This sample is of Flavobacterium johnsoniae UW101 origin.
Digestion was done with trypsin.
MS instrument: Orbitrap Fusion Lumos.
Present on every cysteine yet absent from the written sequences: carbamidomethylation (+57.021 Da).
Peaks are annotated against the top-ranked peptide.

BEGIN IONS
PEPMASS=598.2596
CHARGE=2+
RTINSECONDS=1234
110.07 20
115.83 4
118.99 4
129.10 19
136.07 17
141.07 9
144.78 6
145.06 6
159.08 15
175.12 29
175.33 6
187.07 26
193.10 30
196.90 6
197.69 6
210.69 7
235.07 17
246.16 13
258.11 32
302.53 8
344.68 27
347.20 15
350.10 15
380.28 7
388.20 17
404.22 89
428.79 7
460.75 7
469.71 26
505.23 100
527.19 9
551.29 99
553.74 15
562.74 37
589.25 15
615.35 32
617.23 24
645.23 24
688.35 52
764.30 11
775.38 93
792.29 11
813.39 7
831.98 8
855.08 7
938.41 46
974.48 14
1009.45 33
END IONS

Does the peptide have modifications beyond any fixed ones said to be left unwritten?
Yes, the following: dioxidation on M4.

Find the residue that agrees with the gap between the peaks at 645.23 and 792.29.
Gap 147.06: phenylalanine (F), residue mass 147.07.

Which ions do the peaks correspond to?
175.12: y(1), 246.16: y(2), 347.20: y(3), 404.22: y(4), 551.29: y(5), 688.35: y(6), 344.68: y(6)^2, 775.38: y(7), 388.20: y(7)^2, 938.41: y(8), 469.71: y(8)^2, 1009.45: y(9), 505.23: y(9)^2, 562.74: y(10)^2, 187.07: b(2), 258.11: b(3), 645.23: b(6), 792.29: b(7), 553.74: y(10)-18^2, 159.08: a(2), 617.23: a(6), 764.30: a(7), 589.25: p-18^2, 235.07: internal-AM(+31.99), 350.10: internal-DAM(+31.99), 110.07: imm. H

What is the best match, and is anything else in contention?
ADAM(+31.99)SHFGTAR
P(correct): 90%
Next best: none close